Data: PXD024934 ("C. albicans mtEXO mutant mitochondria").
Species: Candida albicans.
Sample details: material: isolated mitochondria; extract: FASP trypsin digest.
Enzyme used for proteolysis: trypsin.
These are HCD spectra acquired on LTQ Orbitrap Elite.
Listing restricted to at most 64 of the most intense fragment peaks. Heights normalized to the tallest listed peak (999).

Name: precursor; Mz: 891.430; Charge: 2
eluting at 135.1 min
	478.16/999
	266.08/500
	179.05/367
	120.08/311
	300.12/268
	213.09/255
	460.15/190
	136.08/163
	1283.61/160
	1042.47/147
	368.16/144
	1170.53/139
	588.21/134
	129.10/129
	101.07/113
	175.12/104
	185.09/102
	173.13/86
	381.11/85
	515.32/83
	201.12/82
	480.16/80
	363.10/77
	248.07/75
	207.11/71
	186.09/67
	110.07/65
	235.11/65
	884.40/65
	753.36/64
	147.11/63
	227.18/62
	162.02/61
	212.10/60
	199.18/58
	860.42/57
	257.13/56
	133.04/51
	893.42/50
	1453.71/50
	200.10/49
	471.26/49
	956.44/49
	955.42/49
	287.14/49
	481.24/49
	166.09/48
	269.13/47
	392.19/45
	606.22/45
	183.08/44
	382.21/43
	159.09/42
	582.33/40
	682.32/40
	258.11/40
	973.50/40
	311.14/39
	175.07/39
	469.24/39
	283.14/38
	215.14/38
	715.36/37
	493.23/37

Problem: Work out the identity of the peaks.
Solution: 175.12 -> y1 +R | 682.32 -> y6 | 753.36 -> y7 +A | 884.40 -> y8 +M | 1042.47 -> y10 +SA | 1170.53 -> y11 +Q | 1283.61 -> y12 +L | 258.11 -> b3 +EAG | 183.08 -> b2-H2O | 311.14 -> b4-H2O | 368.16 -> b5-H2O | 101.07 -> Q immonium | 136.08 -> Y immonium

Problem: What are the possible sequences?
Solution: EAGAGLLQSAMAYATGDR (0.99)

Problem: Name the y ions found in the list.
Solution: y1, y6, y7, y8, y10, y11 and y12.

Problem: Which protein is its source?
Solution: Metacaspase-1 (MCA1, Q5ANA8), residues 318 to 335.